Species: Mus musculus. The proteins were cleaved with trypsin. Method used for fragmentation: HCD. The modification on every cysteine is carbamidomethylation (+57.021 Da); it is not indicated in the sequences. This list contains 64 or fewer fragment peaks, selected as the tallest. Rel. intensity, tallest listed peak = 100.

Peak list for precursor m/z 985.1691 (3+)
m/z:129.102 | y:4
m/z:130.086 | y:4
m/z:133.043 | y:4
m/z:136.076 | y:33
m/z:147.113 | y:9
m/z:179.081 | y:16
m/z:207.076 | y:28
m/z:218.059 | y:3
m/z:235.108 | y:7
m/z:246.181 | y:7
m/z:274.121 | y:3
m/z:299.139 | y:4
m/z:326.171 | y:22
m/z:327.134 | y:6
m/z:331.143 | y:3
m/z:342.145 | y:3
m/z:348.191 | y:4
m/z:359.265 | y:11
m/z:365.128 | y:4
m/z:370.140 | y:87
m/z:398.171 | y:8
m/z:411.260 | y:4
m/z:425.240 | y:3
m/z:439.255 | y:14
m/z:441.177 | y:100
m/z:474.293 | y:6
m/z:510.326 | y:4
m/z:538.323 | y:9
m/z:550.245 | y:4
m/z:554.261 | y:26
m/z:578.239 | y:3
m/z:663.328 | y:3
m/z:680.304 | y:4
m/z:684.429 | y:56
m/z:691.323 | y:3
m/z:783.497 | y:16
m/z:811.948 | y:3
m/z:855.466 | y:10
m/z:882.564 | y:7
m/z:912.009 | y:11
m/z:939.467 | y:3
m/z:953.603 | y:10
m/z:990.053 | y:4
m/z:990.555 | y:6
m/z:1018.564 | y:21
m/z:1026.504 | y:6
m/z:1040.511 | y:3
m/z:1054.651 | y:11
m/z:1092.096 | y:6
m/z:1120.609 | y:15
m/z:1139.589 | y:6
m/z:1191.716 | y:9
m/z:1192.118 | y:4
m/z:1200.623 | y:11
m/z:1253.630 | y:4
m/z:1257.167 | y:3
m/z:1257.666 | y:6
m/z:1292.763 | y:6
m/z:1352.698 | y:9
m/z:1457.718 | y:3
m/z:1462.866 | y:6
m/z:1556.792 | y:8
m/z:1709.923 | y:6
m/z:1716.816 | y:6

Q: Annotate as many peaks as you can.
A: 147.113 y1, 246.181 y2, 359.265 y3, 474.293 y4, 684.429 y6, 783.497 y7, 882.564 y8, 953.603 y9, 1054.651 y10, 1191.716 y11, 1292.763 y12, 1462.866 y14, 811.948 y15++, 1709.923 y16, 855.466 y16++, 912.009 y17++, 990.053 y19++, 1018.564 y20++, 1092.096 y21++, 1120.609 y22++, 1200.623 y23++, 1257.167 y24++, 207.076 b1, 370.140 b2, 441.177 b3, 554.261 b4, 129.102 y1-H2O, 130.086 y1-NH3, 1192.118 y23-NH3++, 179.081 a1, 342.145 a2, 218.059 int(CG), 235.108 int(YA), 274.121 int(LC), 326.171 int(PLD), 331.143 int(LCG), 348.191 int(YAL), 365.128 int(CGF), 425.240 int(VPLD), 439.255 int(PLDL), 538.323 int(PLDLV), 133.043 Imm-C(cam), 136.076 Imm-Y, 990.555 y19++ isotope, 1257.666 y24++ isotope

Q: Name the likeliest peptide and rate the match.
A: [+43.0058]-YYALCGFGGVLSCGLTHTAVVPLDLVK
How sure: highly likely

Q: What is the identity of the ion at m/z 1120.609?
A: m/z 1120.609 is due to y22++, that is, the last 22 residues (GFGGVLSCGLTHTAVVPLDLVK), charge 2+.

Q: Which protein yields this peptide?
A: Solute carrier family 25 member 3 (Slc25a3, Q8VEM8), residues 59 to 85.

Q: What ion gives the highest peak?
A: It is b3 at m/z 441.177: the first 3 residues (YYA), charge 1+.

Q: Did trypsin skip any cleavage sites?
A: No missed cleavages.